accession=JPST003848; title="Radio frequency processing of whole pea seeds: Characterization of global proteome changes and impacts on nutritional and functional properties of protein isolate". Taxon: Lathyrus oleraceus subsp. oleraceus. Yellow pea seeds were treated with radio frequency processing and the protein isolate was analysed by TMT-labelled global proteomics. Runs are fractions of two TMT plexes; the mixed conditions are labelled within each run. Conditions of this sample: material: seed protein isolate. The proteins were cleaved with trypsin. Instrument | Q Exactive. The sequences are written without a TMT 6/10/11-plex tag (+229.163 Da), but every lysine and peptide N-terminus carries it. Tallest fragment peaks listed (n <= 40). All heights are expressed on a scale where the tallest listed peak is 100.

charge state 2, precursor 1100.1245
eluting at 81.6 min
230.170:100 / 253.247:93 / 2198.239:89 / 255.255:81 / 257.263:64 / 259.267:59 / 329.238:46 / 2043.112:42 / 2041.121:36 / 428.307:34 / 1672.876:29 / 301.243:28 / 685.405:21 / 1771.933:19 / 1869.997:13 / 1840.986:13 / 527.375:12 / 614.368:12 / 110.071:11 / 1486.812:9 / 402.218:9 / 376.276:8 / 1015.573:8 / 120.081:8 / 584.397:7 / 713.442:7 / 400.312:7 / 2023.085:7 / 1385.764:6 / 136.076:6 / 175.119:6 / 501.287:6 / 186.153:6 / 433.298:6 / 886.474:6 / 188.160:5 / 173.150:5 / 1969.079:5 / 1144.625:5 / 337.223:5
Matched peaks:
230.170	cleaved tag
329.238	b1
428.307	b2
1672.876	y13
301.243	a1
1771.933	y14
527.375	b3
1486.812	y11
376.276	y1
120.081	imm F
584.397	b4
713.442	b5
400.312	a2
1385.764	y10
433.298	y2
886.474	y14++
1144.625	y8
Rank 1: VVVGETLQEIVFNSGK, carrying a sodium ion in place of a proton (+21.982 Da) at an undetermined site
Estimated confidence: strong
Other possibilities: nothing close
Observed mass: 2198.234 Da